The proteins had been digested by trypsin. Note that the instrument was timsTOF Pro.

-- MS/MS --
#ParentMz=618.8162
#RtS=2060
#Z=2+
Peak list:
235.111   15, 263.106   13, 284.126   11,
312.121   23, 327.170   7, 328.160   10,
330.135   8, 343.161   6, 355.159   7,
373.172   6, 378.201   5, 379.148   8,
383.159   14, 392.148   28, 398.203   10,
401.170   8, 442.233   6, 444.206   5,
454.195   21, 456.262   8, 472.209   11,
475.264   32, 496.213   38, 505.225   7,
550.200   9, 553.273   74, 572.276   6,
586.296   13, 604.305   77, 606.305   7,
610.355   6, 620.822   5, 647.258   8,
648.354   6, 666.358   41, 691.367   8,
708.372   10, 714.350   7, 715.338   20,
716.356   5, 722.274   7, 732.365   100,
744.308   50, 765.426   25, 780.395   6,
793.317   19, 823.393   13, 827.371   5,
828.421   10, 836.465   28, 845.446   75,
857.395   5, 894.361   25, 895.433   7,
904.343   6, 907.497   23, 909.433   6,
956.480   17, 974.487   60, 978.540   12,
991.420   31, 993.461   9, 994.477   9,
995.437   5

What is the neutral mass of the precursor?
First m/z − 1.00728, then × 2: 1235.618 Da.

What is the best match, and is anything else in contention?
EEAAAVLPQTAH, 0.99

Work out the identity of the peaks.
b3-18 (312.121); internal PQT (327.170); y3 (328.160); b3 (330.135); internal EAAA (343.161); a4 (373.172); b4-18 (383.159); internal PQTA (398.203); b4 (401.170); b5-18 (454.195); b5 (472.209); y5 (553.273); y6-18 (648.354); y6 (666.358); y7 (765.426); y8 (836.465); y9 (907.497); y10 (978.540)

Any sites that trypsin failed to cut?
There are none.

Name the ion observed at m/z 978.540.
The annotation at m/z 978.540 is y10, which stands for the last 10 residues (AAAVLPQTAH), charge 1+.